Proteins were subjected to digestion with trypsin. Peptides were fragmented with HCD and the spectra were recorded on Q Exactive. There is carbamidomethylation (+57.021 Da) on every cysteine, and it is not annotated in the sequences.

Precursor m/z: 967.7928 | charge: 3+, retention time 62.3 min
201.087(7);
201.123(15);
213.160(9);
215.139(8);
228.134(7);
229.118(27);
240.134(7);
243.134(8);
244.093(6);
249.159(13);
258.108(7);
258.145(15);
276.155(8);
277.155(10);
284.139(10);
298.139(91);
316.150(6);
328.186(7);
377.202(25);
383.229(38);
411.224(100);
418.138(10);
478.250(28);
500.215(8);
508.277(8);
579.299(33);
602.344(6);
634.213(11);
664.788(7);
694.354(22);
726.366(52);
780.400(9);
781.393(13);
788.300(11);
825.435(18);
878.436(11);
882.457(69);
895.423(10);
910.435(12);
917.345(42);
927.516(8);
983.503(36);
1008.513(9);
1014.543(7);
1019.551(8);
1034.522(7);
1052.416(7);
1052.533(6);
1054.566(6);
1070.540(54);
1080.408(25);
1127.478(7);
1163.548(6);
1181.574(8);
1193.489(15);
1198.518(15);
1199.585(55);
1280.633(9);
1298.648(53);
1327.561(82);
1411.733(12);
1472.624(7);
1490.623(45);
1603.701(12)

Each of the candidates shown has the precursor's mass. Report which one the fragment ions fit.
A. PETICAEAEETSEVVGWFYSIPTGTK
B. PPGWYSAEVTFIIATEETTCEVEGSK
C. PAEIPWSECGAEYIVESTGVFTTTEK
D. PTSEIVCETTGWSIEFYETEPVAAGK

PAEIPWSECGAEYIVESTGVFTTTEK (C).

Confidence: confident
Assigned peaks: 411.224 [b4]; 298.139 [b3]; 1327.561 [b12]; 882.457 [y8]; 1199.585 [y11]; 1070.540 [y10]; 1298.648 [y12]; 726.366 [y6]; 1490.623 [b13]; 383.229 [a4]; 983.503 [y9]; 579.299 [y5]; 478.250 [y4]; 229.118 [VE internal]; 377.202 [y3]; 694.354 [b6]; 825.435 [y7]; 1198.518 [b11]; 201.123 [VE-CO internal]; 258.145 [y2-H2O]; 249.159 [YI-CO internal]; 781.393 [b7]; 910.435 [b8]; 1603.701 [b14]; 1411.733 [y13]; 284.139 [PW internal]; 277.155 [YI internal]; 418.138 [ECGA internal]; 213.160 [IV internal]; 1280.633 [y12-H2O]; 243.134 [EI internal]; 500.215 [PWSE internal]; 1181.574 [y11-H2O]; 508.277 [b5]; 215.139 [EI-CO internal]; 276.155 [y2]; 1472.624 [b13-H2O]; 258.108 [GAE internal]; 201.087 [AE internal]; 1127.478 [b10]; 316.150 [VES internal]; 1052.533 [y10-H2O]